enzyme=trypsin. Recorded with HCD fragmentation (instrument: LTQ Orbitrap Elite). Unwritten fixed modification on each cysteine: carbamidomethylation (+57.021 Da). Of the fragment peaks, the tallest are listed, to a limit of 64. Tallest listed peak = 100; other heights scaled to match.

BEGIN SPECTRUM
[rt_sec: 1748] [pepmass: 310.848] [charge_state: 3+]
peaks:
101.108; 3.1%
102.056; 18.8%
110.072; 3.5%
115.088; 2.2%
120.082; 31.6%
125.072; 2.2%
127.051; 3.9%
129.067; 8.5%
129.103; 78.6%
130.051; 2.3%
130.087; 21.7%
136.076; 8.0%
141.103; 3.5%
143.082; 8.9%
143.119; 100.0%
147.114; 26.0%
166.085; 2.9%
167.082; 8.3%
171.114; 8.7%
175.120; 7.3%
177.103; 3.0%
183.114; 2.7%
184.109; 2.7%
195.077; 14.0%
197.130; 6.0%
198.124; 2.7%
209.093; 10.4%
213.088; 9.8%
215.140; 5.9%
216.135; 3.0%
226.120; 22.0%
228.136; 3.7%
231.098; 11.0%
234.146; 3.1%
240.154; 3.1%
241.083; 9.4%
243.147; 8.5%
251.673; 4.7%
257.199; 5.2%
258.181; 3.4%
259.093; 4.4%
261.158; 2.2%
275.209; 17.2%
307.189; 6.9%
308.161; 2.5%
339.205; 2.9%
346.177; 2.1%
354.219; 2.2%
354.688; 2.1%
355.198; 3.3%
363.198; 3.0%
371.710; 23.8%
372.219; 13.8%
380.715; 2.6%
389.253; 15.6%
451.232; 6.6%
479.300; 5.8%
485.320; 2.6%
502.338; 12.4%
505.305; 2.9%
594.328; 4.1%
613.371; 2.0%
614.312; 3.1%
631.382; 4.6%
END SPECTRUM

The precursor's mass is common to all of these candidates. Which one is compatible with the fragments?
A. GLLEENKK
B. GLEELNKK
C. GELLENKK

B (GLEELNKK). b and y ions matched: 5 for A, 8 for B and 4 for C.

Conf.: secure
Ions assigned: y1+ = 147.114, y2+ = 275.209, y3+ = 389.253, y4+ = 502.338, y4++ = 251.673, y5+ = 631.382, y6++ = 380.715, b2+ = 171.114, y1-H2O+ = 129.103, y1-NH3+ = 130.087, y2-H2O+ = 257.199, y2-NH3+ = 258.181, y5-H2O+ = 613.371, y5-H2O++ = 307.189, y6-H2O++ = 371.710, a2+ = 143.119, internal LN = 228.136, internal EE-CO = 231.098, internal EE-H2O = 241.083, internal NK = 243.147, internal EE = 259.093, K immonium = 101.108, E immonium = 102.056